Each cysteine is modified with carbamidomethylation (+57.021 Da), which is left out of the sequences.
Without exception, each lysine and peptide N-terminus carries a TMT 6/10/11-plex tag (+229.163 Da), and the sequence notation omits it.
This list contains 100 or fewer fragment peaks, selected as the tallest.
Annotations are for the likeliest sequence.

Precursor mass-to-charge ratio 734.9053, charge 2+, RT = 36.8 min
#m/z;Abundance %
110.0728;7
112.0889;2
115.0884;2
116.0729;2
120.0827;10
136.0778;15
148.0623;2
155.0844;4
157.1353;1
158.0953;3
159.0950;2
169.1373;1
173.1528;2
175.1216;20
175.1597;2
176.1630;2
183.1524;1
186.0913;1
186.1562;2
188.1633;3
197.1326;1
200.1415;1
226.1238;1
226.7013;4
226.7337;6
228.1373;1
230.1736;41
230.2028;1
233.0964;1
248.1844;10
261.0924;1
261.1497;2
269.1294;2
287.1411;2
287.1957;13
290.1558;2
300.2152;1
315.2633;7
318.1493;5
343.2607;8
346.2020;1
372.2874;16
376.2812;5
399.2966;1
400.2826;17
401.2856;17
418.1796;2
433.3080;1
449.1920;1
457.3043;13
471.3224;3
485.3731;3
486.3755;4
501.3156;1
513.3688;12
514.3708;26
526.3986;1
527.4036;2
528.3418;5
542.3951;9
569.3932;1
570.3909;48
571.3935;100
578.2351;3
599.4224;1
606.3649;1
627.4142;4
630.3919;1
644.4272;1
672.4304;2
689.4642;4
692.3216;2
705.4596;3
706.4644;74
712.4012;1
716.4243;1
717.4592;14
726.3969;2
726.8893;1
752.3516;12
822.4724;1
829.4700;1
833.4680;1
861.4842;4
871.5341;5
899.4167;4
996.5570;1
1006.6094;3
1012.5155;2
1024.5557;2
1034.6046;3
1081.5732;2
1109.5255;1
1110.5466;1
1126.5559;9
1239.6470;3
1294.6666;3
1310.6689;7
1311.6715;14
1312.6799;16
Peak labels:
  175.1216 y1
  752.3516 y6
  899.4167 y7
  1012.5155 y8
  1126.5559 y9
  343.2607 b1
  457.3043 b2
  570.3909 b3
  717.4592 b4
  871.5341 b6
  1034.6046 b7
  158.0953 y1-NH3
  287.1411 y2-NH3
  418.1796 y3-NH3
  1109.5255 y9-NH3
  315.2633 a1
  542.3951 a3
  689.4642 a4
  1006.6094 a7
  726.3969 parent-NH3++
  318.1493 internal PGY
  449.1920 internal PGYM
  578.2351 internal PGYME
  112.0889 imm. R-NH3
  120.0827 imm. F
  136.0778 imm. Y
  230.1736 whole tag
  726.8893 parent-NH3++ isotope
  1110.5466 y9-NH3 isotope
Proposed sequence: LNLFPGYMER, probability 99%
Modified residues: only the fixed ones | Formula: C65[13C]4H106N15[15N]O17S | Calculated monoisotopic mass: 1467.7747 Da | Share of listed intensity explained: 36% | Bonds covered: 7 of 9 | Order not shown by the fragments: P5-G6, M8-E9

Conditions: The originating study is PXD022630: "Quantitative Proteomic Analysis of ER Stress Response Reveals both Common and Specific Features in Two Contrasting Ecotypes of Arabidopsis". The sample is from Arabidopsis thaliana. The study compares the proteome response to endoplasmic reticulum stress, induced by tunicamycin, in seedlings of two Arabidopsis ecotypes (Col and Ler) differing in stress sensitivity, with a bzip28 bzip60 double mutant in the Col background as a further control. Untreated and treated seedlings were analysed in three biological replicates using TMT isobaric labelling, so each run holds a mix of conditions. Conditions of this sample: material: whole seedlings. Digested with trypsin. Recorded with HCD fragmentation (instrument: Q Exactive).